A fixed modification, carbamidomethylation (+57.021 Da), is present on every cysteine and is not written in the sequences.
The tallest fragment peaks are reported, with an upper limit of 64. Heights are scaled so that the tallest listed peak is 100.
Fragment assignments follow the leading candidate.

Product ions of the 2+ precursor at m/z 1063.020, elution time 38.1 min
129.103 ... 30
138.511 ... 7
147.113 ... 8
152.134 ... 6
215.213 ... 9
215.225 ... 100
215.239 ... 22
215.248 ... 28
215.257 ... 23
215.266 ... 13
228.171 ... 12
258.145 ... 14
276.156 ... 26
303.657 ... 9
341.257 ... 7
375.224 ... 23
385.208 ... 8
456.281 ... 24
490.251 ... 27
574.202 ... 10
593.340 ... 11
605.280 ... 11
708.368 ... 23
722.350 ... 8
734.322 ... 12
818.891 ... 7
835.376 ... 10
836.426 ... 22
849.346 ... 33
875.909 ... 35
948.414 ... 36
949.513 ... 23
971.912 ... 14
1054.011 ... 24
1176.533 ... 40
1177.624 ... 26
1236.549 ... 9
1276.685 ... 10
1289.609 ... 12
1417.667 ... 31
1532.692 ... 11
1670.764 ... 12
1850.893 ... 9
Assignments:
y1+ 147.113
y2+ 276.156
y3+ 375.224
y4+ 490.251
y5+ 605.280
y6+ 734.322
y7+ 849.346
y8+ 948.414
y10+ 1176.533
y11+ 1289.609
y13+ 1417.667
y14+ 1532.692
y15++ 835.376
b2+ 228.171
b3+ 341.257
b4+ 456.281
b5+ 593.340
b6+ 708.368
b8+ 836.426
b9+ 949.513
b11+ 1177.624
b12+ 1276.685
b16++ 875.909
y1-H2O+ 129.103
y2-H2O+ 258.145
p-H2O++ 1054.011
What it could be: {"VKLDHDGAILDVDEDDVEK": "very strong, 99%"}
Molecular formula: C90H145N23O36
Calculated mass: 2124.0223 Da
Matched intensity: 65%
Bond coverage: 15 of 18
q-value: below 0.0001
Protein match: Unconventional myosin-XVIIIa (MYO18A, Q92614)
Location: 380-398
Taxon: Homo sapiens

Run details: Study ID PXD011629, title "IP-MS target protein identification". Conditions of this sample: material: SDS-PAGE gel band of immunoprecipitate; treatment: immunoprecipitation with monoclonal antibody; extract: antibody pull-down, in-gel digest. The proteins underwent trypsin digestion. Fragmentation was done with HCD.